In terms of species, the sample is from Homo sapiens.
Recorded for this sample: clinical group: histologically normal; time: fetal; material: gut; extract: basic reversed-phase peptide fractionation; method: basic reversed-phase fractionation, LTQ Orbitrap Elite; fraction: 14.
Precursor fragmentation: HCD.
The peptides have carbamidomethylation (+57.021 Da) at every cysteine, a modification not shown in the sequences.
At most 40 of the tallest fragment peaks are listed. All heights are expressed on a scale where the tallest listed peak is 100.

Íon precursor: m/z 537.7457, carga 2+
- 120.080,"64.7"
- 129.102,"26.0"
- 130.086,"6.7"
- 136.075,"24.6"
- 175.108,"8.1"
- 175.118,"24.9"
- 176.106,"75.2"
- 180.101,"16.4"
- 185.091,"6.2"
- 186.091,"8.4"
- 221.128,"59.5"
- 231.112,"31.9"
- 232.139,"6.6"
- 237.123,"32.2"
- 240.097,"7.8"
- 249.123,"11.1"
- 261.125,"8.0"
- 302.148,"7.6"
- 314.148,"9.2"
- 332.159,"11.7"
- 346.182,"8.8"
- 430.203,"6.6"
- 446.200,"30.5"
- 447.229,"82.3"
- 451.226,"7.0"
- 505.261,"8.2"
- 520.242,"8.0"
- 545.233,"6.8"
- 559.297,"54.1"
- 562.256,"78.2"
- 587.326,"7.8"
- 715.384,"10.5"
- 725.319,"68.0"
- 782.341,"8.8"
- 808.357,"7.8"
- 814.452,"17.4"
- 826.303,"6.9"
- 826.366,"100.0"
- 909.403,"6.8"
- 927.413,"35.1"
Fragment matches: 120.080 (immonium F); 136.075 (immonium Y); 175.118 (y1); 221.128 (a2); 231.112 (b2-H2O); 232.139 (y2); 249.123 (b2); 332.159 (b3-H2O); 346.182 (y3); 430.203 (y4-NH3); 447.229 (y4); 545.233 (y5-NH3); 562.256 (y5); 725.319 (y6); 808.357 (y7-H2O); 826.366 (y7); 909.403 (y8-H2O); 927.413 (y8)
Possible identities:
#1 FTTYDTNGR (prob. 0.99)
Modified residues: none
Elemental formula: C46H67N13O17
Theoretical neutral mass: 1073.4778 Da
Mass error: -0.9 ppm
Bonds covered: 8 of 8
Source protein: Calcium-activated chloride channel regulator 1 (CLCA1, A8K7I4)
Location: 662-670
Precursor neutral mass: 1073.477 Da
Stretches of unproven order: none